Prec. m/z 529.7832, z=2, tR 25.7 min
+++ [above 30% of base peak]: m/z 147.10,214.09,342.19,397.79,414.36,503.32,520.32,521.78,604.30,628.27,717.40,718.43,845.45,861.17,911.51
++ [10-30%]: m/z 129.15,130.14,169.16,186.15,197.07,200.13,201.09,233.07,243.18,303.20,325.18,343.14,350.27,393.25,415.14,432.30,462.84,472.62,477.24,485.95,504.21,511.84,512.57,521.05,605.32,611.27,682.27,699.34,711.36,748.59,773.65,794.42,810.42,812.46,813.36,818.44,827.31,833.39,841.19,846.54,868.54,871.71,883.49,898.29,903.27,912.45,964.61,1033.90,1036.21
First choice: VNQLTAEQR, probability 99%
Precursor error: +0.2 ppm | Intensity explained: 37% | Bond coverage: 6 of 8 | Precursor neutral mass: 1057.552 Da | Order not fixed by the main ion series: V1-N2, Q8-R9
Assignments: y5 at 604.30; y6 at 717.40; y7 at 845.45; b2 at 214.09; b3 at 342.19; y4 at 503.32; y6 iso1 at 718.43; parent-H2O++ at 520.32; a2 at 186.15; y5 iso1 at 605.32; y2 at 303.20; b2-NH3 at 197.07; y6-H2O at 699.34; y7 iso1 at 846.54; b3-NH3 at 325.18; y3 at 432.30; y4 iso1 at 504.21

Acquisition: Enzyme: trypsin. Fragmentation was carried out by HCD, with Orbitrap Fusion as the instrument. Fragment tolerance: 0.5 m/z.